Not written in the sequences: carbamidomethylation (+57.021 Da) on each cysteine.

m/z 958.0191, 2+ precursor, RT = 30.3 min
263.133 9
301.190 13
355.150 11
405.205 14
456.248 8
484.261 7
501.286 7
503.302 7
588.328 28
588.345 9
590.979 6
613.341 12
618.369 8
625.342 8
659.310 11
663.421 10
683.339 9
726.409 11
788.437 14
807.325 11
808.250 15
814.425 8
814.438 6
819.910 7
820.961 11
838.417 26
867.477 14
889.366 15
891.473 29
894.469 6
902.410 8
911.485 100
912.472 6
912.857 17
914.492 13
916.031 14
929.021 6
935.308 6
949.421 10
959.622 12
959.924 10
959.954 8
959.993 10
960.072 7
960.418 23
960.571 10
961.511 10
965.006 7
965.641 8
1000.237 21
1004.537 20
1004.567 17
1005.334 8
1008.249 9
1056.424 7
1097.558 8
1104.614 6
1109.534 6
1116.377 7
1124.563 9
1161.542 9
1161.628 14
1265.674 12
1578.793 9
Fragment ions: [(588.35, "y(5)"), (814.44, "y(7)"), (911.49, "y(8)"), (456.25, "y(8)^2"), (1161.63, "y(10)"), (263.13, "b(2)"), (891.47, "b(7)"), (1004.57, "b(8)"), (894.47, "y(8)-17")]
Possible sequences:
* VYLQLHHLPPEQLATR - 0.85
Formula: C88H139N25O23 | Theoretical neutral mass: 1914.0476 Da | Mass error: -12.5 ppm | Explained intensity: 25% | Bonds covered: 6 of 15 | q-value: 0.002 | Neutral mass: 1914.024 Da | Order taken from the database: V1-Y2, L3-H6, P10-E11, Q12-R16

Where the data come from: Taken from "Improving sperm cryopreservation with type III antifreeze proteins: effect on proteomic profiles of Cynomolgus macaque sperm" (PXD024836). Conditions of this sample: organism: Macaca fascicularis; material: sperm. Digest: trypsin. Acquisition instrument: timsTOF Pro.